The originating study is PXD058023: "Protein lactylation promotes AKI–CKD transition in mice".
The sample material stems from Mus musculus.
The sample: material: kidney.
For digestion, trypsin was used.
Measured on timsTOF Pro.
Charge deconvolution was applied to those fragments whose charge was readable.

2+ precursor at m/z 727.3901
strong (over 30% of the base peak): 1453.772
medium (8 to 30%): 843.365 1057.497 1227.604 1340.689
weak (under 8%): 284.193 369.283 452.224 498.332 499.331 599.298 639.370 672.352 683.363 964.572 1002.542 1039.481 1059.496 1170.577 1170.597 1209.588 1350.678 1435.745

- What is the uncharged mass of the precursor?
  1452.766 Da, where the mass equals 2 times (m/z − 1.00728).

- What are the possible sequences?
  IIGLK(hib)DEFYNR
Estimated confidence: 0.90

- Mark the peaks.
  - b3, 284.193
- y3, 452.224
- int. IGLK(hib), 498.332
- y4, 599.298
- y6, 843.365
- b8, 1002.542
- y7-18, 1039.481
- y7, 1057.497
- y8, 1170.577
- y9-18, 1209.588
- y9, 1227.604
- y10, 1340.689
- precursor, 1453.772

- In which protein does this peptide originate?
  Serine/threonine-protein phosphatase 4 regulatory subunit 3A (Ppp4r3a, Q6P2K6), residues 549 to 559; it is shared, with other genes numbering 1.

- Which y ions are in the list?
  y3, y4, y6, y7, y8, y9 and y10.

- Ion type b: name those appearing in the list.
  b3 and b8.